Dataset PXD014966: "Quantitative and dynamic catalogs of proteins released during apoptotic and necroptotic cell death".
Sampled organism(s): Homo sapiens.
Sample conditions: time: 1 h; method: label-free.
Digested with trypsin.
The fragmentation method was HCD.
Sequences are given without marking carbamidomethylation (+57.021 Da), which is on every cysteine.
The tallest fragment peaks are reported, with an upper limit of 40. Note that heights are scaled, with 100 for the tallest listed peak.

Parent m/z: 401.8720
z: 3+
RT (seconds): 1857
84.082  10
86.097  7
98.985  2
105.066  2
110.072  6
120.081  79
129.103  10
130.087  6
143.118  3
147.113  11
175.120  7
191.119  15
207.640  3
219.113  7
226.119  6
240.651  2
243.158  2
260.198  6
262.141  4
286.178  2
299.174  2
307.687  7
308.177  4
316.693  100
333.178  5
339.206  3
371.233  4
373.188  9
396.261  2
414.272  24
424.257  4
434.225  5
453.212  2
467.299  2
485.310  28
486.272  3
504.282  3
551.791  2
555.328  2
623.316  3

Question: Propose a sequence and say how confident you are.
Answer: AVHTVDFTADK, probability 0.99

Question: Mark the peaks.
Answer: y1 at 147.113, y2 at 262.141, y3 at 333.178, y4 at 434.225, b6 at 623.316, y1-H2O at 129.103, y1-NH3 at 130.087, a2 at 143.118, int(HTVD) at 453.212, K-NH3 immonium at 84.082, H immonium at 110.072, F immonium at 120.081

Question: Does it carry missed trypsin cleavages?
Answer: Count: 0.